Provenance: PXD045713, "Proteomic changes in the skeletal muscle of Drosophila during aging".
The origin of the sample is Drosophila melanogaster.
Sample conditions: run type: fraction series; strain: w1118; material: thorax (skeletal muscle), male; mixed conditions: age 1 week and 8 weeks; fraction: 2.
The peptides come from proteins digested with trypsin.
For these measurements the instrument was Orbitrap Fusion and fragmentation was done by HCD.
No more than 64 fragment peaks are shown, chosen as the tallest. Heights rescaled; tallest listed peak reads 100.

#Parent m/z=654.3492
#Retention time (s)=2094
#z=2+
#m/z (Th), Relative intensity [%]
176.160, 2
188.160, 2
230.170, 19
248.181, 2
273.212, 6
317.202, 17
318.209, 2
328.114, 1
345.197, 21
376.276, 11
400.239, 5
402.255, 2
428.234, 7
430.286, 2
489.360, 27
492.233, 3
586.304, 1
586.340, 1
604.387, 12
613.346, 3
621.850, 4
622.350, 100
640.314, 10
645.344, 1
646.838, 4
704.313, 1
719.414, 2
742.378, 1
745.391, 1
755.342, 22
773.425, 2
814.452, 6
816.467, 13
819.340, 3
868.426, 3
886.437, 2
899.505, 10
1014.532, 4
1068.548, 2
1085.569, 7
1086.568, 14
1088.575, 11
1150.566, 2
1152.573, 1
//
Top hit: [TMT6plex]-DM[Oxidation]PDDLK[TMT6plex]
Probability correct: 0.99
Alternative assignments: none found
Modifications: a TMT 6/10/11-plex tag on the N-terminus, oxidation on M2 and a TMT 6/10/11-plex tag on K7
Molecular formula: C50[13C]8H96N10[15N]2O19S
Precursor error: -0.5 ppm
Explained intensity: 76%
Bond coverage: 6 of 6
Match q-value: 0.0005
Protein: Sodium/potassium-transporting ATPase subunit beta-1 (nrv1, Q24046)
Protein positions: 201-207
Residues whose order the peaks leave open: none
Marked peaks: [(376.276, "y1"), (489.360, "y2"), (604.387, "y3"), (719.414, "y4"), (816.467, "y5"), (345.197, "b1"), (492.233, "b2"), (704.313, "b4"), (819.340, "b5"), (899.505, "y6-CH4SO"), (428.234, "b2-CH4SO"), (640.314, "b4-CH4SO"), (755.342, "b5-CH4SO"), (868.426, "b6-CH4SO"), (317.202, "a1"), (622.350, "precursor-CH4SO 2+"), (645.344, "precursor-H2O 2+"), (328.114, "int PDD"), (230.170, "whole tag")]